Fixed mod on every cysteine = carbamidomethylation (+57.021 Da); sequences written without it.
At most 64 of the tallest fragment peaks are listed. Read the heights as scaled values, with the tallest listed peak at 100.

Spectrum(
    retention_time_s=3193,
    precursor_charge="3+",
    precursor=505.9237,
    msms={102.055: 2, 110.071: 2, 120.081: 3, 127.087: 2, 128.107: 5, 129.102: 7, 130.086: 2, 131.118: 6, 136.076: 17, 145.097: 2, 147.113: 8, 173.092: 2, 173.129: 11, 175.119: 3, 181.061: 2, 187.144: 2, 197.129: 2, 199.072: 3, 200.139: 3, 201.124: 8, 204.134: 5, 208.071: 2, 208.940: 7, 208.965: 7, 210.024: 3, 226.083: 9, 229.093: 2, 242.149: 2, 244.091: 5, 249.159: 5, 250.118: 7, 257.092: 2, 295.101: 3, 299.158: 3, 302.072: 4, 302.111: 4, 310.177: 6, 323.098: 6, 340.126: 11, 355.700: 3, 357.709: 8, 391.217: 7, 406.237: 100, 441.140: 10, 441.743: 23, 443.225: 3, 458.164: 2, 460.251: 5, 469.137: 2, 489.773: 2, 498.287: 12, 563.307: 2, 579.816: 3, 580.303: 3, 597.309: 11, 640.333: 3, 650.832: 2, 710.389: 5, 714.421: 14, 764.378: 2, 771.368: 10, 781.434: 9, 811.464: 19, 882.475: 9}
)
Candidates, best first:
* ENNYLTALHQQGK (99%)
Theoretical neutral mass: 1514.7478 Da; Intensity explained: 36%; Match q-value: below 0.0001; Protein: DNA mismatch repair protein MutS (mutS, A0A3Q8CSI7); Protein's organism: Liquorilactobacillus hordei; Precursor neutral mass: 1514.749 Da
Fragment ions:
ion	m/z
y(8) 2+	441.743
imm(Y)	136.076
y(9) 2+	498.287
b(3)-H2O	340.126
y(5)	597.309
y(8)	882.475
b(2)-H2O	226.083
y(7)	781.434
y(1)	147.113
y(1)-H2O	129.102
y(7) 2+	391.217
y(6)	710.389
y(4)	460.251
y(2)	204.134
b(2)	244.091
y(5) 2+	299.158
y(10) 2+	579.816
y(4)-NH3	443.225
y(6) 2+	355.700
a(1)	102.055
imm(H)	110.071
y(1)-NH3	130.086
y(9)-NH3 2+	489.773

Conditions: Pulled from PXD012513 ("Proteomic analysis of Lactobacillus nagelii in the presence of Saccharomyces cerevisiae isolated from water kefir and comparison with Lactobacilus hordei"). Conditions of this sample: organism: Liquorilactobacillus hordei; strain: TMW 1.1822; material: whole culture cells; treatment: none (single culture); time: 10 hour; medium: water kefir medium. Protease: trypsin. The mass spectrometer used was Q Exactive HF, with HCD as the fragmentation method.